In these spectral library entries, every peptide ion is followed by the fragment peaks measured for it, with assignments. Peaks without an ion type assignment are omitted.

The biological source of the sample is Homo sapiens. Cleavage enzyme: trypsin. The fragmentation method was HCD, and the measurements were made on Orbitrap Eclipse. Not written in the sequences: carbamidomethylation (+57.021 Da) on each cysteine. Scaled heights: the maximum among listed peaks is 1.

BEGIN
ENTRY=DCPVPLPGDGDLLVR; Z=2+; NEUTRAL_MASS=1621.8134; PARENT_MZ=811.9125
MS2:
169.133, 0.353 [int(PV-CO)]
175.119, 0.035 [y1]
183.150, 0.079 [int(PL-CO)]
197.129, 0.121 [int(PV)]
211.145, 0.071 [int(PL)]
248.071, 0.058 [a2]
276.065, 0.321 [b2]
294.183, 0.025 [int(PVP)]
357.157, 0.034 [int(CPV)]
373.119, 0.122 [b3]
444.190, 0.083 [a4]
471.255, 0.228 [y9^2]
472.180, 0.092 [b4]
500.357, 0.083 [y4]
576.326, 0.043 [y11^2]
672.403, 0.158 [y6]
844.459, 0.039 [y8]
941.505, 0.435 [y9]
1054.578, 0.040 [y10]
1151.639, 1.000 [y11]
1250.699, 0.034 [y12]
1347.773, 0.080 [y13]
END
Probability: 99%

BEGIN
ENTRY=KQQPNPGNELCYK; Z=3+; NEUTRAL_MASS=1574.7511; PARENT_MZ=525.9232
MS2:
120.081, 0.788 [b2-H2O^2]
129.102, 0.659 [y1-H2O]
130.086, 0.230 [y1-NH3]
136.075, 1.000 [imm Y]
147.113, 0.410 [y1]
212.103, 0.616 [int(PN)]
310.175, 0.260 [y2]
385.219, 0.510 [b3]
470.203, 0.372 [y3]
490.730, 0.639 [y8^2]
596.314, 0.934 [b5]
712.331, 0.341 [y5]
750.383, 0.347 [b7]
826.381, 0.421 [y6]
883.398, 0.505 [y7]
980.443, 0.699 [y8]
END
Probability: 99%

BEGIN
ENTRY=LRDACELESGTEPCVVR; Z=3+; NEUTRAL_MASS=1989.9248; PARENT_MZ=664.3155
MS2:
133.043, 0.037 [imm C(cam)]
175.118, 0.107 [y1]
215.139, 0.037 [int(EL-CO)]
243.134, 0.044 [int(EL)]
274.187, 0.045 [y2]
315.672, 0.221 [y5^2]
359.171, 0.045 [int(CVV)]
373.168, 0.106 [b6^2]
373.255, 0.039 [y3]
429.708, 0.032 [b7^2]
450.226, 0.029 [y8-H2O^2]
456.251, 0.049 [b4]
493.740, 0.028 [y9-H2O^2]
494.234, 0.039 [b8^2]
533.291, 0.077 [y4]
613.312, 0.044 [y5-NH3]
616.285, 0.123 [b5]
630.338, 1.000 [y5]
717.336, 0.098 [a6]
745.327, 0.729 [b6]
759.380, 0.163 [y6]
830.411, 0.070 [a7]
858.411, 0.323 [b7]
860.422, 0.152 [y7]
899.428, 0.053 [y8-H2O]
917.449, 0.226 [y8]
959.452, 0.070 [a8]
986.471, 0.126 [y9-H2O]
987.455, 0.344 [b8]
1004.480, 0.371 [y9]
1074.484, 0.064 [b9]
1115.512, 0.099 [y10-H2O]
1131.503, 0.061 [b10]
1133.521, 0.156 [y10]
1232.562, 0.031 [b11]
1361.599, 0.055 [b12]
END
Probability: 99%